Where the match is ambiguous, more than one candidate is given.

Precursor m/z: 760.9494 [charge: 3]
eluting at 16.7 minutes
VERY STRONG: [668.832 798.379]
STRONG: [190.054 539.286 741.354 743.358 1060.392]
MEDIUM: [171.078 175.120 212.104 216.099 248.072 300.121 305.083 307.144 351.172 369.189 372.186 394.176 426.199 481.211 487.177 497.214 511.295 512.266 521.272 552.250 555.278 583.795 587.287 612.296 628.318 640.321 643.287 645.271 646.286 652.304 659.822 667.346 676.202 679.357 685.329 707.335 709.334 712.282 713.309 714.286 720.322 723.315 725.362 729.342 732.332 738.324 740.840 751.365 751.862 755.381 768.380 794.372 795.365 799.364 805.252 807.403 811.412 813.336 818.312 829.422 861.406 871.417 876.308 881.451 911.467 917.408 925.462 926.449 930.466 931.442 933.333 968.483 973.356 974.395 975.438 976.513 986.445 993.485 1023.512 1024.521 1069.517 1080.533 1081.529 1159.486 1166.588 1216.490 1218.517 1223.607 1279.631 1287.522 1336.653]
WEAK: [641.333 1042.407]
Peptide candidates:
1) (ac)-M(ox)DPNC(cam)SC(cam)AAGVSC(cam)TC(cam)ASSC(cam)K | secure
Monoisotopic mass: 2279.8044 Da | Precursor error: +9.6 ppm | Bond coverage: 13 of 19 | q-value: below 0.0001 | Protein: Isoform 2 of Metallothionein-1G (MT1G, P13640-2) | Protein's organism: Homo sapiens | Precursor neutral mass: 2279.826 Da | Order not fixed by the main ion series: P3-C5, S6-A8, G10-V11, C19-K20
Peak assignments: 1060.392 is y(9), 190.054 is b(1), 813.336 is y(7), 1216.490 is y(11), 712.282 is y(6), 973.356 is y(8), 481.211 is y(4), 552.250 is y(5), 394.176 is y(3), 1287.522 is y(12), 676.202 is b(5), 305.083 is b(2), 307.144 is y(2), 487.177 is y(8)++

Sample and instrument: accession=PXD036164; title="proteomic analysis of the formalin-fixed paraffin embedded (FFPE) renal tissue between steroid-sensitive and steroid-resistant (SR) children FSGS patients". The biological source of the sample is Homo sapiens. The sample: material: kidney biopsy, formalin-fixed paraffin-embedded; clinical group: focal segmental glomerulosclerosis (children). Proteolysis was carried out with trypsin. The spectra come from Q Exactive HF, and fragmentation was by HCD.